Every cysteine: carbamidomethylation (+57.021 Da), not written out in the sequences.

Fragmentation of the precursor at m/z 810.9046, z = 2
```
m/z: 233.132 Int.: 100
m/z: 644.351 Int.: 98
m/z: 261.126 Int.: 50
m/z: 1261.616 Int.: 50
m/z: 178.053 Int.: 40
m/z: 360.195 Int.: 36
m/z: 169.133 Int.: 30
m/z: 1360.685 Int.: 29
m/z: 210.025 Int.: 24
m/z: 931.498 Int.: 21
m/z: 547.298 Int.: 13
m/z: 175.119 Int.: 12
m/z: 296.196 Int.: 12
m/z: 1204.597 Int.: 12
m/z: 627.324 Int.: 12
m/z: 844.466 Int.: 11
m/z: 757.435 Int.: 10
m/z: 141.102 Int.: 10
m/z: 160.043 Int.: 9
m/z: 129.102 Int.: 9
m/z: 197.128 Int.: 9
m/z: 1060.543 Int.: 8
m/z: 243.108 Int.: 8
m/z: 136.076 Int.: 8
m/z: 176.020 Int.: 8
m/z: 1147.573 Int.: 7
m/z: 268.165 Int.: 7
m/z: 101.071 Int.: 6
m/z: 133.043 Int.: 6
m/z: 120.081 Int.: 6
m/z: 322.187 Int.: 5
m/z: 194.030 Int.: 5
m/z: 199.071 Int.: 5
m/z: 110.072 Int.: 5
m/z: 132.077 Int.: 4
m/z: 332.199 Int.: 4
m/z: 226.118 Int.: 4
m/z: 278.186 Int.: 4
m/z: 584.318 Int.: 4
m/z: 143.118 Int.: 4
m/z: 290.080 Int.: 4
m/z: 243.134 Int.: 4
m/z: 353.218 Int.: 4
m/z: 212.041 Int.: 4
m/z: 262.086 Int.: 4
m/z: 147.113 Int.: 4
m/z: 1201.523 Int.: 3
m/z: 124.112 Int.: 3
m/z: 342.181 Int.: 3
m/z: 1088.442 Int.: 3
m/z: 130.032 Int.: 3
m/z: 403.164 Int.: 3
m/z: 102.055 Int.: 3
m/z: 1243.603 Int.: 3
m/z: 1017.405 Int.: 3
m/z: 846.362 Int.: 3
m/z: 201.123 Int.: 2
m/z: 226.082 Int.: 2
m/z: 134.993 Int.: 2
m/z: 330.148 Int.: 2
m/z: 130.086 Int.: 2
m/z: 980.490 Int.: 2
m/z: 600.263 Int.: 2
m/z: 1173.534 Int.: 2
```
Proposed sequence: M[+15.9949]IVGGSESSLPPQFR
Match probability: 0.99
PTMs: oxidation on M1; Precursor error: -1.9 ppm; Matched intensity: 69%; Precursor neutral mass: 1619.795 Da
Peak assignments:
```
m/z: 233.132 Int.: 100 a2
m/z: 644.351 Int.: 98 y5
m/z: 261.126 Int.: 50 b2
m/z: 1261.616 Int.: 50 y12
m/z: 178.053 Int.: 40 unassigned
m/z: 360.195 Int.: 36 b3
m/z: 169.133 Int.: 30 unassigned
m/z: 1360.685 Int.: 29 y13
m/z: 210.025 Int.: 24 unassigned
m/z: 931.498 Int.: 21 y8
m/z: 547.298 Int.: 13 y4
m/z: 175.119 Int.: 12 y1
m/z: 296.196 Int.: 12 b3-CH4SO
m/z: 1204.597 Int.: 12 y11
m/z: 627.324 Int.: 12 y5-NH3
m/z: 844.466 Int.: 11 y7
m/z: 757.435 Int.: 10 y6
m/z: 141.102 Int.: 10 unassigned
m/z: 160.043 Int.: 9 unassigned
m/z: 129.102 Int.: 9 unassigned
m/z: 197.128 Int.: 9 b2-CH4SO
m/z: 1060.543 Int.: 8 y9
m/z: 243.108 Int.: 8 unassigned
m/z: 136.076 Int.: 8 unassigned
m/z: 176.020 Int.: 8 unassigned
m/z: 1147.573 Int.: 7 y10
m/z: 268.165 Int.: 7 unassigned
m/z: 101.071 Int.: 6 Q immonium
m/z: 133.043 Int.: 6 unassigned
m/z: 120.081 Int.: 6 F immonium
m/z: 322.187 Int.: 5 y2
m/z: 194.030 Int.: 5 unassigned
m/z: 199.071 Int.: 5 unassigned
m/z: 110.072 Int.: 5 unassigned
m/z: 132.077 Int.: 4 unassigned
m/z: 332.199 Int.: 4 a3
m/z: 226.118 Int.: 4 internal PQ
m/z: 278.186 Int.: 4 unassigned
m/z: 584.318 Int.: 4 unassigned
m/z: 143.118 Int.: 4 unassigned
m/z: 290.080 Int.: 4 unassigned
m/z: 243.134 Int.: 4 unassigned
m/z: 353.218 Int.: 4 b4-CH4SO
m/z: 212.041 Int.: 4 unassigned
m/z: 262.086 Int.: 4 unassigned
m/z: 147.113 Int.: 4 unassigned
m/z: 1201.523 Int.: 3 unassigned
m/z: 124.112 Int.: 3 unassigned
m/z: 342.181 Int.: 3 b3-H2O
m/z: 1088.442 Int.: 3 unassigned
m/z: 130.032 Int.: 3 unassigned
m/z: 403.164 Int.: 3 unassigned
m/z: 102.055 Int.: 3 E immonium
m/z: 1243.603 Int.: 3 y12-H2O
m/z: 1017.405 Int.: 3 unassigned
m/z: 846.362 Int.: 3 b9-H2O
m/z: 201.123 Int.: 2 internal SL
m/z: 226.082 Int.: 2 unassigned
m/z: 134.993 Int.: 2 unassigned
m/z: 330.148 Int.: 2 unassigned
m/z: 130.086 Int.: 2 unassigned
m/z: 980.490 Int.: 2 unassigned
m/z: 600.263 Int.: 2 unassigned
m/z: 1173.534 Int.: 2 unassigned
```

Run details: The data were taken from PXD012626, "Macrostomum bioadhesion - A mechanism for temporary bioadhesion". The specimen is from Macrostomum lignano. The sample: strain: DV1; material: adhesive footprints. The peptides result from digestion with trypsin. MS/MS on Q Exactive, fragmentation by HCD.